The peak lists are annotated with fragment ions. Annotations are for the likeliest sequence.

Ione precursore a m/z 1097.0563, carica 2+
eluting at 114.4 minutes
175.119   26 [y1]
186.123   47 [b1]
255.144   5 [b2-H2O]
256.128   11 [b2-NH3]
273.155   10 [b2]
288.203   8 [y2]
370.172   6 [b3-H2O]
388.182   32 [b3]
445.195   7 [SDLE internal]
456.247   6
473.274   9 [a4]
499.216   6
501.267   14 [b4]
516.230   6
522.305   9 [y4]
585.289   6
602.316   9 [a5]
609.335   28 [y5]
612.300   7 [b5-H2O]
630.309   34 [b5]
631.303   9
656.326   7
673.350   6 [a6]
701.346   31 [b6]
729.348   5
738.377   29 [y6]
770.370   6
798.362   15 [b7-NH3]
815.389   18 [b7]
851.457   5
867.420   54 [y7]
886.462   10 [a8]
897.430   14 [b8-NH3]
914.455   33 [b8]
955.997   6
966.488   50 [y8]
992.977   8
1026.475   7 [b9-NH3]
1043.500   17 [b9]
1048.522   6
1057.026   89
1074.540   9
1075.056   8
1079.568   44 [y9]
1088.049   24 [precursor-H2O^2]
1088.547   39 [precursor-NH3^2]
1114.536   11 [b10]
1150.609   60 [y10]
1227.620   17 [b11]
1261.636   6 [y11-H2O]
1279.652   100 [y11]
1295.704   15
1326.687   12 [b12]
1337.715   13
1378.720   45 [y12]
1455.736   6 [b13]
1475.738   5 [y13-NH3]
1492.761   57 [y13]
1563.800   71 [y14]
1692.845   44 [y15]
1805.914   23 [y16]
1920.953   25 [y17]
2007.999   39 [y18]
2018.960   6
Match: (cam)-KSDLEANVEALVEESSFLR (high, 85%); or another sequence or form (very low, 15%)
Mods: carbamidomethylation on the N-terminus
Chemical formula: C94H153N25O35
Monoisotopic mass: 2192.0961 Da
Precursor mass error: +0.9 ppm
Bond coverage: 17 of 18
Protein match: Keratin, type II cuticular Hb5 (KRT85, P78386)
Location: 239-257
Observed mass: 2192.098 Da
Order taken from the database: S16-F17

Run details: This one is from Homo sapiens. The proteins were cleaved with trypsin. These are HCD spectra acquired on Q Exactive.